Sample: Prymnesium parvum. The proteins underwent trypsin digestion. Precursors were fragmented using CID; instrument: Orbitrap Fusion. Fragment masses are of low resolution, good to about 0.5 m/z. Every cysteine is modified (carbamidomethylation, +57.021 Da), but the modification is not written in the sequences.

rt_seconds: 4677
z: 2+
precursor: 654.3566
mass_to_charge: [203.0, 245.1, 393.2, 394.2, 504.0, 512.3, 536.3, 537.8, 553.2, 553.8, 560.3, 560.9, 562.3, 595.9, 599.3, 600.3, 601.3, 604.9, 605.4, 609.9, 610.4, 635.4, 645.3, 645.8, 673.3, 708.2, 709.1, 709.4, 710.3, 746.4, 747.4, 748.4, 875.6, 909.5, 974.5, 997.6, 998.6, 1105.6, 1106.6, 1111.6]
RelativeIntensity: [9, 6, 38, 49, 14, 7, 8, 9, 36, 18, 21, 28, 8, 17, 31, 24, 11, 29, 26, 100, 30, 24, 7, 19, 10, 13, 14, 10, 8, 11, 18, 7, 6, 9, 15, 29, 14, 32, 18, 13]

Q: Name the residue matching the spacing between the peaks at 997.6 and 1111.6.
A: The gap equals 114.0 and corresponds to asparagine (N), which has a residue mass of 114.0.

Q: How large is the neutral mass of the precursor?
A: Computed: 1306.699 Da. Method: (m/z − 1.00728) × 2.

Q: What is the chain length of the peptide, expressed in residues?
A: Its length is 12 residues.

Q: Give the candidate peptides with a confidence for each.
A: VPNPARPELMIA [0.99]

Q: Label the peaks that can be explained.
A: y2 (203.0) | b10 2+ (553.2) | y11-H2O 2+ (595.9) | y11 2+ (604.9) | b11 2+ (609.9) | b6 (635.4) | p-H2O 2+ (645.3) | y6 (673.3) | b9 (974.5) | y9 (997.6) | y9 M+1 (998.6) | b10 (1105.6) | b10 M+1 (1106.6) | y10 (1111.6)

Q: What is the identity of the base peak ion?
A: m/z 609.9 is identified as b11 2+, representing the first 11 residues (VPNPARPELMI), charge 2+.

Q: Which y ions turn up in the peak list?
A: y2, y6, y9, y10 and y11.

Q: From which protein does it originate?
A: ATP-dependent Clp protease proteolytic subunit (AB1Y20_013127, A0AB34IKN6), residues 270 to 281.